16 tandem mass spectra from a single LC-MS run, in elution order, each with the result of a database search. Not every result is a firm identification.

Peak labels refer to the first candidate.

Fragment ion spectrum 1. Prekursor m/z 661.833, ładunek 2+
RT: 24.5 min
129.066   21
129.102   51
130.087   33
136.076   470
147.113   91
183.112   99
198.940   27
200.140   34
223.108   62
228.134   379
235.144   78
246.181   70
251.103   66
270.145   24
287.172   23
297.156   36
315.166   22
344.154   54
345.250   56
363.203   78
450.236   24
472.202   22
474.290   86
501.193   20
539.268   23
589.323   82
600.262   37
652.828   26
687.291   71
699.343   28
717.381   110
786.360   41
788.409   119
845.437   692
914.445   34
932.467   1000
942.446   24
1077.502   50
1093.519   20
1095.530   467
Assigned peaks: 147.11 [y1], 246.18 [y2], 345.25 [y3], 474.29 [y4], 589.32 [y5], 717.38 [y6], 788.41 [y7], 845.44 [y8], 932.47 [y9], 1095.53 [y10], 129.07 [b2], 228.13 [b3], 129.10 [y1-H2O], 130.09 [y1-NH3], 539.27 [y10-H2O^2+], 200.14 [a3], 652.83 [p-H2O^2+], 223.11 [YS-CO internal], 251.10 [YS internal], 344.15 [SGAQ internal], 472.20 [QDEV internal], 136.08 [immonium Y]
Best hit: AGVYSGAQDEVVK 99%
Formula: C57H91N15O21
Bond coverage: 11 of 12
Taxon: Sordaria macrospora

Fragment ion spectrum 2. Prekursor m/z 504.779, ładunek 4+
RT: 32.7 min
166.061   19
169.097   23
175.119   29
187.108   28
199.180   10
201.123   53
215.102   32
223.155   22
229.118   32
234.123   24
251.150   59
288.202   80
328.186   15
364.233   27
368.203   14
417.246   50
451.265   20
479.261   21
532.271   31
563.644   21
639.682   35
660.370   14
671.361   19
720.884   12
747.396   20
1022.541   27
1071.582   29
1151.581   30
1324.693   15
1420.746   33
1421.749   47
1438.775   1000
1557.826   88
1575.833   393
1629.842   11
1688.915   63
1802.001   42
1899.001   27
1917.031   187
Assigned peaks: 175.12 [y1], 288.20 [y2], 417.25 [y3], 532.27 [y4], 660.37 [y5], 747.40 [y6], 1071.58 [y9], 671.36 [y11^2+], 1438.78 [y12], 1575.83 [y13], 1688.92 [y14], 563.64 [y14^3+], 1802.00 [y15], 1917.03 [y16], 639.68 [y16^3+], 215.10 [b2], 328.19 [b3], 1324.69 [y11-NH3], 1421.75 [y12-NH3], 1557.83 [y13-H2O], 1899.00 [y16-H2O], 187.11 [a2], 201.12 [IS internal], 223.16 [LH-CO internal], 229.12 [DI internal], 251.15 [LH internal], 364.23 [ILH internal], 368.20 [PNR internal], 479.26 [DILH internal]
Best hit: VDILHPNRPNISKDELR 99%
Formula: C87H146N28O27
Bond coverage: 13 of 16
Taxon: Sordaria macrospora

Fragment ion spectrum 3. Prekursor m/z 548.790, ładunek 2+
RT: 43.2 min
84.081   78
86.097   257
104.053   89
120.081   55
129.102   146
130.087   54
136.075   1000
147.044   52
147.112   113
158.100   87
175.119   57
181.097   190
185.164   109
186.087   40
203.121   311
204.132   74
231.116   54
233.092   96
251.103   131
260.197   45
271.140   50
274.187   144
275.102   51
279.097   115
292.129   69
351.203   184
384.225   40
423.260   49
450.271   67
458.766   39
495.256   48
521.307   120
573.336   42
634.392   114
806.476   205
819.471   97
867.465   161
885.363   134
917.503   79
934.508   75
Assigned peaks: 147.11 [y1], 231.12 [b2], 129.10 [y1-H2O], 130.09 [y1-NH3], 203.12 [a2], 84.08 [immonium K-NH3], 86.10 [immonium L/I], 104.05 [immonium M], 120.08 [immonium F]
Best hit: MVGFTETLAK 50%; alternatively anything else 50%

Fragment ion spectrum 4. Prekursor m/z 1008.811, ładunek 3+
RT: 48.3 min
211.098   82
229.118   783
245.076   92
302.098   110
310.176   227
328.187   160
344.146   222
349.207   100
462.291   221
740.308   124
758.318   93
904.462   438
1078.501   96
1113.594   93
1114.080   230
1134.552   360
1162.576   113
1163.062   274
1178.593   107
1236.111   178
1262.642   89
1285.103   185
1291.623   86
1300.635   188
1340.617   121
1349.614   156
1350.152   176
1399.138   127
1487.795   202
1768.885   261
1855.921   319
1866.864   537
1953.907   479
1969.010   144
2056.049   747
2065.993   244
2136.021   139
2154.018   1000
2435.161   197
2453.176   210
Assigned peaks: 349.21 [y3], 462.29 [y4], 904.46 [y8], 1134.55 [y10], 1262.64 [y11], 1487.80 [y13], 1866.86 [y16], 1953.91 [y17], 2154.02 [y19], 1162.58 [y21^2+], 2453.18 [y22], 229.12 [b2], 328.19 [b3], 758.32 [b7], 1768.89 [y16-H3PO4], 1855.92 [y17-H3PO4], 1969.01 [y18-H3PO4], 2056.05 [y19-H3PO4], 2136.02 [y19-H2O], 2435.16 [y22-H2O], 1340.62 [y24-NH3^2+], 310.18 [b3-H2O], 740.31 [b7-H2O], 245.08 [ED internal], 302.10 [DEG internal], 344.15 [VED internal]
Best hit: EVVEDEGISLSPDS[Phospho]PKKTEPTEDLTTK 90%; alternatively EVVEDEGISLS[Phospho]PDSPKKTEPTEDLTTK 5%
Formula: C125H207N30O54P
Bond coverage: 14 of 26
Taxon: Sordaria macrospora

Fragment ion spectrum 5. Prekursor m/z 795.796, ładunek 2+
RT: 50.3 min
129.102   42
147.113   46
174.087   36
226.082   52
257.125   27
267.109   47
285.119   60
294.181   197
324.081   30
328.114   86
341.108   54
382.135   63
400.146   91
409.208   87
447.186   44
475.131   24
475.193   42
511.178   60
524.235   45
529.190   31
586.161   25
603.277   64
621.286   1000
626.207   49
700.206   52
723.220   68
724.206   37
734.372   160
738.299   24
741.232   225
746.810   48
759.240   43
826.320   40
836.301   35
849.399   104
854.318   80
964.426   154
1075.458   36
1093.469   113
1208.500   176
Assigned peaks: 147.11 [y1], 294.18 [y2], 409.21 [y3], 524.24 [y4], 621.29 [y5], 734.37 [y6], 849.40 [y7], 964.43 [y8], 1093.47 [y9], 1208.50 [y10], 129.10 [y1-H2O], 603.28 [y5-H2O], 1075.46 [y9-H2O], 285.12 [b3-H3PO4], 400.15 [b4-H3PO4], 529.19 [b5-H3PO4], 759.24 [b7-H3PO4], 746.81 [p-H3PO4^2+], 328.11 [PDD internal], 475.13 [DEDD internal]
Best hit: SS[Phospho]QDEDDIPDDFK 60%; alternatively S[Phospho]SQDEDDIPDDFK 40%
Taxon: Sordaria macrospora

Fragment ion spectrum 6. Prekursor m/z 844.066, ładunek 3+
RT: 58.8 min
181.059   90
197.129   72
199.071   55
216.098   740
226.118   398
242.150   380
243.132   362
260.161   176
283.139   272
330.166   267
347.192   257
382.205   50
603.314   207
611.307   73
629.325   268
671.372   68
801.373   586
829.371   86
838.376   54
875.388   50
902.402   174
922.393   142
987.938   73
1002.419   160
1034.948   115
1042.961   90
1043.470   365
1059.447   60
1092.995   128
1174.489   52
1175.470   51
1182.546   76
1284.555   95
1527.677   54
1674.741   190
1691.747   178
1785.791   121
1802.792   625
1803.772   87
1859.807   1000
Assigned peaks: 260.16 [y2], 347.19 [y3], 671.37 [y6], 629.33 [b6], 801.37 [b8], 1182.55 [b11], 1527.68 [b14], 1674.74 [b15], 1802.79 [b16], 1859.81 [b17], 1042.96 [b19^2+], 242.15 [y2-H2O], 243.13 [y2-NH3], 330.17 [y3-NH3], 216.10 [SQ internal], 226.12 [PQ internal], 283.14 [QGP internal]
Best hit: ASENKVGDPFHDETFQGPQVSQL 90%
Formula: C110H164N30O39
Bond coverage: 10 of 22
Taxon: Sordaria macrospora

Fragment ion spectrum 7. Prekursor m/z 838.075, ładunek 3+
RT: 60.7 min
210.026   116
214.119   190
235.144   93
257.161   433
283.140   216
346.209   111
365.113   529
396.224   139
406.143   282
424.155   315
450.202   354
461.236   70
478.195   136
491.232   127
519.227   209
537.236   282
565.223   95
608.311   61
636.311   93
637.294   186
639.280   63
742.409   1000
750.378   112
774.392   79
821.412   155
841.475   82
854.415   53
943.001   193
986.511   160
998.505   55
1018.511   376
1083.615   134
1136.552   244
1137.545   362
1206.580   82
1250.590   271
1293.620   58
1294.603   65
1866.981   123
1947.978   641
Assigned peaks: 346.21 [y3], 461.24 [y4], 742.41 [y7], 841.48 [y8], 1083.62 [y10], 1947.98 [y18], 214.12 [b2], 365.11 [b3], 478.20 [b4], 565.22 [b5], 257.16 [y2-H2O], 450.20 [a4], 537.24 [a5]
Best hit: VNC[Trioxidation]ISPGYM[Oxidation]DTALNKVPALDAQK 35%; alternatively VNC[Trioxidation]ISP[Oxidation]GYMDTALNKVPALDAQK 5%; alternatively anything else 60%

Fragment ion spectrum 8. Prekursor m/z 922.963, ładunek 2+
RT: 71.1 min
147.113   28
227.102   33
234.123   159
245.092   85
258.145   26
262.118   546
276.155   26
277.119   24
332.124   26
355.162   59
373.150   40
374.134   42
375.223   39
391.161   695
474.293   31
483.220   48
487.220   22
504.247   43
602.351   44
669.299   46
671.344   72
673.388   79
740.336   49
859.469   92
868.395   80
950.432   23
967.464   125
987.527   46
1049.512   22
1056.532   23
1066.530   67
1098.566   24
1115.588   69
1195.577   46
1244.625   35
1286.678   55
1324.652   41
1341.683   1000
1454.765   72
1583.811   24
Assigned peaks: 147.11 [y1], 276.16 [y2], 375.22 [y3], 474.29 [y4], 602.35 [y5], 673.39 [y6], 859.47 [y7], 987.53 [y8], 1115.59 [y9], 1244.63 [y10], 1341.68 [y11], 671.34 [y11^2+], 1454.77 [y12], 1583.81 [y13], 262.12 [b2], 391.16 [b3], 504.25 [b4], 258.15 [y2-H2O], 1098.57 [y9-NH3], 1324.65 [y11-NH3], 245.09 [b2-NH3], 373.15 [b3-H2O], 374.13 [b3-NH3], 487.22 [b4-NH3], 234.12 [a2], 227.10 [PE internal], 277.12 [FE internal], 355.16 [PEQ internal], 483.22 [PEQQ internal], 669.30 [PEQQW internal], 740.34 [PEQQWA internal]
Best hit: NFEIPEQQWAQVVEK 99%
Formula: C84H125N21O26
Bond coverage: 13 of 14
Taxon: Sordaria macrospora

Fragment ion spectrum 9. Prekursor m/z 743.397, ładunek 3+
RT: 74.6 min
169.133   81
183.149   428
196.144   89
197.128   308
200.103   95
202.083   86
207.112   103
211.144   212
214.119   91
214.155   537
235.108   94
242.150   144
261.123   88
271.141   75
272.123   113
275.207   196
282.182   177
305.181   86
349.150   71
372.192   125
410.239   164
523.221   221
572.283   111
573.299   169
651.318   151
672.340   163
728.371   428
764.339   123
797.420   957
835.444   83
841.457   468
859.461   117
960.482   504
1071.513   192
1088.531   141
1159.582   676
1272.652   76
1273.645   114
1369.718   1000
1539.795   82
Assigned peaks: 275.21 [y2], 797.42 [y6], 960.48 [y7], 1088.53 [y8], 1159.58 [y9], 1272.65 [y10], 1369.72 [y11], 1539.80 [y13], 242.15 [b2], 859.46 [b8], 1071.51 [y8-NH3], 372.19 [b3-NH3], 572.28 [b5-H2O], 672.34 [b6-NH3], 728.37 [b7-H2O], 841.46 [b8-H2O], 214.16 [a2], 183.15 [LP-CO internal], 200.10 [AQ internal], 202.08 [SN internal], 207.11 [FS-CO internal], 211.14 [LP internal], 214.12 [NV internal], 235.11 [FS internal], 261.12 [YP internal], 271.14 [NVG internal], 282.18 [PIA internal], 349.15 [FSN internal], 410.24 [PIAQ internal], 523.22 [PYFD internal], 573.30 [PIAQY internal], 1273.65 [y10 isotope]
Best hit: QIFSNVGLPIAQYPYFDKK 99%
Formula: C107H158N24O28
Bond coverage: 9 of 18
Taxon: Sordaria macrospora

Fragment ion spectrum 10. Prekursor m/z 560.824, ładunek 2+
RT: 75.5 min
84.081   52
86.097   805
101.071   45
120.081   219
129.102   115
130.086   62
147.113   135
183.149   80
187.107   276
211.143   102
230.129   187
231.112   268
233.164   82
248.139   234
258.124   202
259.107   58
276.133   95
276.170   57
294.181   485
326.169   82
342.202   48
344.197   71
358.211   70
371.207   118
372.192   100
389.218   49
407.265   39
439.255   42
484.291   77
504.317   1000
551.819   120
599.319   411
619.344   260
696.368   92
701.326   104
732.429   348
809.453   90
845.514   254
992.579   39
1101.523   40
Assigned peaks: 147.11 [y1], 294.18 [y2], 407.27 [y3], 504.32 [y4], 619.34 [y5], 732.43 [y6], 845.51 [y7], 992.58 [y8], 276.13 [b2], 389.22 [b3], 129.10 [y1-H2O], 130.09 [y1-NH3], 276.17 [y2-H2O], 258.12 [b2-H2O], 259.11 [b2-NH3], 371.21 [b3-H2O], 372.19 [b3-NH3], 484.29 [b4-H2O], 599.32 [b5-H2O], 696.37 [b6-H2O], 809.45 [b7-H2O], 101.07 [a1], 248.14 [a2], 551.82 [p-H2O^2+], 183.15 [PI-CO internal], 211.14 [PI internal], 326.17 [LDP internal], 342.20 [ILD internal], 358.21 [PIF internal], 439.26 [ILDP internal], 84.08 [immonium K-NH3], 86.10 [immonium L/I], 120.08 [immonium F]
Best hit: QFILDPIFK 99%
Formula: C56H85N11O13
Bond coverage: 8 of 8
Taxon: Sordaria macrospora

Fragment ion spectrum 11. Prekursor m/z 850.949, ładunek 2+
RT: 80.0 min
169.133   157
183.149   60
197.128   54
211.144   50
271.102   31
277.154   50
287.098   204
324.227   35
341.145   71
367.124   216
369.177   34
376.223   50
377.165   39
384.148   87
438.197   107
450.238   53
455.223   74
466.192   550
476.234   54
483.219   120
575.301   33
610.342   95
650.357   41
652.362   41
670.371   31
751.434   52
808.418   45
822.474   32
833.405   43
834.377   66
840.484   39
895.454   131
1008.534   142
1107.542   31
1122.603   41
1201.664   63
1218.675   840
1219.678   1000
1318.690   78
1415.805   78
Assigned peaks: 450.24 [y4], 650.36 [y6], 808.42 [y8], 895.45 [y9], 1008.53 [y10], 1218.68 [y12], 287.10 [b3], 384.15 [b4], 483.22 [b5], 1201.66 [y12-NH3], 367.12 [b4-NH3], 466.19 [b5-NH3], 455.22 [a5], 169.13 [PV-CO internal], 183.15 [PI-CO internal], 197.13 [PV internal], 211.14 [PI internal], 324.23 [PIL internal], 369.18 [GN[Deamidated]PV internal], 1219.68 [y12 isotope]
Best hit: NGN[Deamidated]PVPILSSATVAMTK 55%; alternatively N[Deamidated]GNPVPILSSATVAMTK 40%
Taxon: Sordaria macrospora

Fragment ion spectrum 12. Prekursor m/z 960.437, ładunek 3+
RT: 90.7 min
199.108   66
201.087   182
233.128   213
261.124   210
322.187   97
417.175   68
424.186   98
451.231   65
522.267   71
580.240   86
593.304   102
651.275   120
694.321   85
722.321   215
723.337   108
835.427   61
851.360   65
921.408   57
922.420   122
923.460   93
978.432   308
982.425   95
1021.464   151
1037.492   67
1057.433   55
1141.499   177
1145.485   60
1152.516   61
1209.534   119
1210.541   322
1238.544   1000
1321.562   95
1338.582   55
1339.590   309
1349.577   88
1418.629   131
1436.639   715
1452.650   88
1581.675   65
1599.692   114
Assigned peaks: 322.19 [y2], 451.23 [y3], 522.27 [y4], 593.30 [y5], 835.43 [y7], 1037.49 [y9], 1152.52 [y10], 1209.53 [y11], 1338.58 [y12], 1057.43 [b10], 1321.56 [y12-NH3], 1210.54 [y11 isotope], 1339.59 [y12 isotope]
Best hit: GDEAQNEAEILQELEGDDSLEAAEFR via the M+1 peak 90%
Formula: C119H184N32O51
Bond coverage: 10 of 25
Taxon: Sordaria macrospora

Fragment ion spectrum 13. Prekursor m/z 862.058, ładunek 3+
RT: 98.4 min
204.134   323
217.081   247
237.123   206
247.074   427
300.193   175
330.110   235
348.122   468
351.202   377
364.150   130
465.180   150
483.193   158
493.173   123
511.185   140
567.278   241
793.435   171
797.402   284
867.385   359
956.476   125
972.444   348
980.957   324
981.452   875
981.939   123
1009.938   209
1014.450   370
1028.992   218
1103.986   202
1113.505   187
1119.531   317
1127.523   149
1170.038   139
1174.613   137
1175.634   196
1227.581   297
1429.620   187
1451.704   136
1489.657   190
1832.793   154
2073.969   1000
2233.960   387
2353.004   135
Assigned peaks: 204.13 [y2], 351.20 [y3], 567.28 [y5], 867.39 [y8], 1014.45 [y9], 1127.52 [y10], 1451.70 [y13], 980.96 [y17^2+], 2073.97 [y18], 247.07 [b2], 348.12 [b3], 511.19 [b4], 2233.96 [b19], 972.44 [y17-NH3^2+], 1028.99 [y18-NH3^2+], 330.11 [b3-H2O], 493.17 [b4-H2O], 483.19 [a4], 217.08 [DT internal], 364.15 [SEF internal]
Best hit: MDTYITQELPQVLFGQDSEFGK + a calcium ion in place of two protons (+37.947 Da) (site open) 90%
Taxon: Sordaria macrospora

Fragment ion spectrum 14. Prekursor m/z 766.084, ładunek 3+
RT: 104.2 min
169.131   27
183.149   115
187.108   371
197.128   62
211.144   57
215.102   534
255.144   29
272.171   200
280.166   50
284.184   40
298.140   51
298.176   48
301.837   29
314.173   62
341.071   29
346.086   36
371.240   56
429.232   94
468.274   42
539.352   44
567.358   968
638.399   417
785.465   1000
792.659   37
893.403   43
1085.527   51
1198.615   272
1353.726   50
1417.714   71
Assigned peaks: 272.17 [y2], 371.24 [y3], 567.36 [y5], 284.18 [y5^2+], 638.40 [y6], 785.47 [y7], 215.10 [b2], 314.17 [b3], 255.14 [y2-NH3], 187.11 [a2], 183.15 [PL-CO internal], 197.13 [VP internal], 211.14 [PL internal], 280.17 [PLS-H2O internal], 298.18 [PLS internal]
Best hit: DVVPLSLGVAM[Oxidation]EGNIFAPVVPR 90%
Formula: C104H170N26O30S
Bond coverage: 7 of 21
Taxon: Sordaria macrospora

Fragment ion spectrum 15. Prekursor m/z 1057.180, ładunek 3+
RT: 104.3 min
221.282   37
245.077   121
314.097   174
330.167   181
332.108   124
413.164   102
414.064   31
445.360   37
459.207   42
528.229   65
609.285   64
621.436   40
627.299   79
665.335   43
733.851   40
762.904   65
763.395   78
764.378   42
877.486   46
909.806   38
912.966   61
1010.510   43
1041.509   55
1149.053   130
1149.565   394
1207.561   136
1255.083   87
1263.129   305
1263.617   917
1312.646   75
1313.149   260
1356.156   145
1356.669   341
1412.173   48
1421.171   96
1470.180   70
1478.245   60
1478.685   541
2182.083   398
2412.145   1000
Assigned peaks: 665.34 [y6], 877.49 [y8], 762.90 [y13^2+], 2182.08 [y19], 1149.05 [y20^2+], 2412.15 [y21], 1263.13 [y22^2+], 1312.65 [y23^2+], 1356.16 [y24^2+], 330.17 [b3], 459.21 [b4], 1412.17 [y25-NH3^2+], 528.23 [b5-H2O], 627.30 [b6-H2O], 314.10 [DES-H2O internal], 332.11 [DES internal], 1356.67 [y24^2+ isotope]
Best hit: TIDESVLDDTQELADRYEQALVNSFAAR 90%
Formula: C135H213N37O51
Bond coverage: 10 of 27
Taxon: Sordaria macrospora

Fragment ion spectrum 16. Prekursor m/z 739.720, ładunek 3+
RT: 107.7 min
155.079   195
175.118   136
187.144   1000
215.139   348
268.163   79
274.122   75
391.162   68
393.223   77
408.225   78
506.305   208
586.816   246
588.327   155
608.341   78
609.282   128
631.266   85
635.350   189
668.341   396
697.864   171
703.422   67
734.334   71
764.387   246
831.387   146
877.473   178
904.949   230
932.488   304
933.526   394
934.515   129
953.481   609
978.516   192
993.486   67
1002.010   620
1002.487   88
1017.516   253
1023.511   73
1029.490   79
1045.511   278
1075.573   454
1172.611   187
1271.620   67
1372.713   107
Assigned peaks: 175.12 [y1], 393.22 [y3], 506.31 [y4], 635.35 [y5], 764.39 [y6], 877.47 [y7], 978.52 [y8], 1075.57 [y9], 1172.61 [y10], 586.82 [y10^2+], 904.95 [y16^2+], 953.48 [y17^2+], 1002.01 [y18^2+], 668.34 [y18^3+], 215.14 [b2], 1045.51 [b10], 993.49 [y18-NH3^2+], 187.14 [a2], 1017.52 [a10], 155.08 [PG internal], 268.16 [PGL internal], 631.27 [PPGLE[Cation:Na]D internal]
Best hit: TLPPGLEDSLPPTLEELFAR and a sodium ion in place of a proton (+21.982 Da), position not fixed by the fragments 90%
Taxon: Sordaria macrospora

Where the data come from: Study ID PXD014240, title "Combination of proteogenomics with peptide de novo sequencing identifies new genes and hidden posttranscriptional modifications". Organism: Sordaria macrospora. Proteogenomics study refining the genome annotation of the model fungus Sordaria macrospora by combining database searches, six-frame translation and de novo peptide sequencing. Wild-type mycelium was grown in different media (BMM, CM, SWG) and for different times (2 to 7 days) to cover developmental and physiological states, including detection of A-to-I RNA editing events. Sample conditions: strain: R19027 (wild type); genotype: wild type; genome: PRJNA391581; material: mycelium; time: 7 days; medium: BMM liquid medium; method: trypsin digestion, pH 8. The peptides come from proteins digested with trypsin.